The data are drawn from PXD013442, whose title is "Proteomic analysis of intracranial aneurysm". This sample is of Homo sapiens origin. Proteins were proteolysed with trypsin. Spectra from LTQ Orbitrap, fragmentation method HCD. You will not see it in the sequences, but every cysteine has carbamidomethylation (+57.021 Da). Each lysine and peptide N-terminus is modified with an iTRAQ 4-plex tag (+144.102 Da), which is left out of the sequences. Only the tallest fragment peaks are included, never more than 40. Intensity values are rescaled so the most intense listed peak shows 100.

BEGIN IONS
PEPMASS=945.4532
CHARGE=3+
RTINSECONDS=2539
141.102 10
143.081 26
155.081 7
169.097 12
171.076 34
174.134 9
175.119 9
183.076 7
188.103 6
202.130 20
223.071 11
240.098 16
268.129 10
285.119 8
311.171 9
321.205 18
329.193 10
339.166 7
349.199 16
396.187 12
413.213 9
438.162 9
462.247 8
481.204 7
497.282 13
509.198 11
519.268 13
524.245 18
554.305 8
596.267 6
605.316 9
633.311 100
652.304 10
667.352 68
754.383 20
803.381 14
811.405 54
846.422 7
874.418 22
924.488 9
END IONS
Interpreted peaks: 175.119 y1 | 329.193 y3 | 497.282 y5 | 554.305 y6 | 667.352 y7 | 754.383 y8 | 811.405 y9 | 924.488 y10 | 202.130 b1 | 349.199 b2 | 462.247 b3 | 519.268 b4 | 633.311 b5 | 803.381 b7 | 874.418 b8 | 174.134 a1 | 321.205 a2 | 605.316 a5 | 846.422 a8 | 141.102 PA-CO internal | 143.081 P(ox)G-CO internal | 155.081 GP internal | 169.097 PA internal | 171.076 P(ox)G internal | 268.129 P(ox)GP internal | 285.119 P(ox)GN internal | 339.166 P(ox)GPA internal | 396.187 P(ox)GPAG internal | 524.245 P(ox)GPAGQ internal
Sequence: GFP(ox)GNP(ox)GAP(ox)GSP(ox)GPAGQQGAIGSP(ox)GPAGPR
P(correct): 65%
Also possible: something else (35%)
Observed mass: 2833.338 Da